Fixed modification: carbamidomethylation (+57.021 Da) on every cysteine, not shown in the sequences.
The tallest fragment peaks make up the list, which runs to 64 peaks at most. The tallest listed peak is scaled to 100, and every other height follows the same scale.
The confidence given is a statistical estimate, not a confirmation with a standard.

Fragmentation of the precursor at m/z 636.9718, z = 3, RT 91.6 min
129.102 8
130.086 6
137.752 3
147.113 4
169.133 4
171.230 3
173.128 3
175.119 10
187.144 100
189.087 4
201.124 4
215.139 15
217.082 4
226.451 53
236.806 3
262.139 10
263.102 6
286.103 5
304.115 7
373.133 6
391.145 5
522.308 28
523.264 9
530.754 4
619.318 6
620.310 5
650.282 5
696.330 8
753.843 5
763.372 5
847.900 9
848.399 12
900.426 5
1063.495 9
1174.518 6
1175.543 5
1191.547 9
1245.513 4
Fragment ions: 147.113 y1, 262.139 y2, 650.282 y5, 763.372 y6, 900.426 y7, 1063.495 y8, 1191.547 y9, 696.330 y11 2+, 753.843 y12 2+, 847.900 y14 2+, 215.139 b2, 129.102 y1-H2O, 130.086 y1-NH3, 1174.518 y9-NH3, 187.144 a2, 173.128 internal LS-CO, 189.087 internal ST, 201.124 internal LS, 217.082 internal TD, 286.103 internal STD-H2O, 304.115 internal STD, 391.145 internal STDS, 848.399 y14 2+ 13C
Proposed sequence: TLSTDSIQYHLQMEDK
Confidence: 99%
Modified residues: none | Theoretical neutral mass: 1907.8935 Da | Precursor mass error: +0.0 ppm | Matched intensity: 63% | Bonds covered: 10 of 15 | From protein: Fibronectin type-III domain-containing protein 3A (FNDC3A, Q9Y2H6) | Organism: Homo sapiens | Order not fixed by the main ion series: T1-L2, S3-T4, S6-I7, Q12-E14

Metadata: Species: Homo sapiens. Peptides were produced with trypsin as the protease. The instrument used was Orbitrap Exploris 480.